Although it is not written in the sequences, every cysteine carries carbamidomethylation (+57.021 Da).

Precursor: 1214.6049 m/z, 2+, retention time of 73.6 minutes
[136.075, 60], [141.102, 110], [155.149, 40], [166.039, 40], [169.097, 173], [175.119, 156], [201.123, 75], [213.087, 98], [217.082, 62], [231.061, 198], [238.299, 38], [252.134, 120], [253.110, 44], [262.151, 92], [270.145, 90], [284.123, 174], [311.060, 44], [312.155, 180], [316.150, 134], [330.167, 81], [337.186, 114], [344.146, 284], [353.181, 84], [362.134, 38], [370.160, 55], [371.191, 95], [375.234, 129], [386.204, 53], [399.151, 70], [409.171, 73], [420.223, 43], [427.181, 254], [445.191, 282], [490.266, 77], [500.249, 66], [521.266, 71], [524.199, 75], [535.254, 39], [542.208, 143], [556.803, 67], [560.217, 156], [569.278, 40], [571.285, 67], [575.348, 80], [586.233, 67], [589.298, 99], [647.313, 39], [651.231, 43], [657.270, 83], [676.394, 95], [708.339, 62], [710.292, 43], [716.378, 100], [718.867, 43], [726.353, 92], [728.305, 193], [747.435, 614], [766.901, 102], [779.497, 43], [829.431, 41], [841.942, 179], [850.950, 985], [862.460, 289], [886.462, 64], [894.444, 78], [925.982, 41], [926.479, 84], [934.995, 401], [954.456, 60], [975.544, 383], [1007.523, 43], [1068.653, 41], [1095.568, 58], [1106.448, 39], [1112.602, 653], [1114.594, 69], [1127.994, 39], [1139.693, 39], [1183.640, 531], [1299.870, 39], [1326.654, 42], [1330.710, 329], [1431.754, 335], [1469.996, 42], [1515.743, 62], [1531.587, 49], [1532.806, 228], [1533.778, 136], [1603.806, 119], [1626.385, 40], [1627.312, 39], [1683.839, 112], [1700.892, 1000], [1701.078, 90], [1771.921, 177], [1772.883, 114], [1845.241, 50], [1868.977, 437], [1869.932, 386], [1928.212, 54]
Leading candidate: DDLTDPAPATTFAHLDATTVLSR
Chance of being right: 0.99
Competing matches: none
Mods: none | Precursor mass error: +1.4 ppm | Source protein: ATP synthase F(1) complex subunit beta, mitochondrial (ATP5F1B, P06576) | Order not fixed by the main ion series: P8-A9, T19-V20
Marked peaks: 175.119 -> y1 | 262.151 -> y2 | 375.234 -> y3 | 575.348 -> y5 | 676.394 -> y6 | 747.435 -> y7 | 862.460 -> y8 | 975.544 -> y9 | 1112.602 -> y10 | 1183.640 -> y11 | 1330.710 -> y12 | 1431.754 -> y13 | 716.378 -> y13++ | 1532.806 -> y14 | 766.901 -> y14++ | 1700.892 -> y16 | 850.950 -> y16++ | 1771.921 -> y17 | 886.462 -> y17++ | 1868.977 -> y18 | 934.995 -> y18++ | 231.061 -> b2 | 344.146 -> b3 | 445.191 -> b4 | 560.217 -> b5 | 657.270 -> b6 | 728.305 -> b7 | 1095.568 -> y10-NH3 | 841.942 -> y16-H2O++ | 925.982 -> y18-H2O++ | 926.479 -> y18-NH3++ | 427.181 -> b4-H2O | 542.208 -> b5-H2O | 710.292 -> b7-H2O | 316.150 -> a3 | 141.102 -> int(PA-CO) | 169.097 -> int(PA) | 201.123 -> int(TV) | 213.087 -> int(DP) | 217.082 -> int(TD) | 252.134 -> int(PAT-H2O) | 270.145 -> int(PAT) | 284.123 -> int(DPA) | 312.155 -> int(DLT-H2O) | 330.167 -> int(DLT) | 337.186 -> int(PAPA) | 371.191 -> int(PATT) | 589.298 -> int(PATTFA)

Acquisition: Biological source: Homo sapiens. Experimental condition: clinical group: histologically normal; time: adult; material: B cells; extract: basic reversed-phase peptide fractionation; method: basic reversed-phase fractionation, LTQ Orbitrap Elite; fraction: 14. The technique used to fragment the peptides was HCD.